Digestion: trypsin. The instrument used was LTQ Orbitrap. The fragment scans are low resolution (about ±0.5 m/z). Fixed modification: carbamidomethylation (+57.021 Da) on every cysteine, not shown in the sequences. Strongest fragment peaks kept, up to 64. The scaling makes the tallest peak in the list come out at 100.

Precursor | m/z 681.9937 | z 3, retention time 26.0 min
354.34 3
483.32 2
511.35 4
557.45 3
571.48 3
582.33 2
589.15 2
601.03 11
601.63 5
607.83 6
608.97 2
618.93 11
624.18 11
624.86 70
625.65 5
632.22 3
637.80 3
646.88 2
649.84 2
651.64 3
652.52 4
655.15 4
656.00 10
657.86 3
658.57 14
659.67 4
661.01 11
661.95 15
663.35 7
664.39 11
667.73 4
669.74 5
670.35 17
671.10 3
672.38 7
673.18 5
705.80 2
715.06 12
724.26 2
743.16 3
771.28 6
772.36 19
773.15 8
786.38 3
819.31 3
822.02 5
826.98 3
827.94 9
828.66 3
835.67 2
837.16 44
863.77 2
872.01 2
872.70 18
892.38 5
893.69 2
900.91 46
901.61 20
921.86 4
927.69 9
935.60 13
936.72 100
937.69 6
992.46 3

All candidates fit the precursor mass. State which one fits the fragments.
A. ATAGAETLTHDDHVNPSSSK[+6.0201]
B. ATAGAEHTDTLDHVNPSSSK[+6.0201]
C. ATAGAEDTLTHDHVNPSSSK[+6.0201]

Best fit: C
Series b and y, matched ions: 10 for A, 10 for B and 13 for C.

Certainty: near certain, 99%
Ion assignments:
511.35	y5+
557.45	y10++
601.03	y17+++
607.83	y11++
624.86	y18+++
658.57	y19+++
661.01	b13++
664.39	y12++
715.06	y13++
724.26	y7+
772.36	y14++
827.94	y15-H2O++
837.16	y15++
872.70	y16++
900.91	y17++
936.72	y18++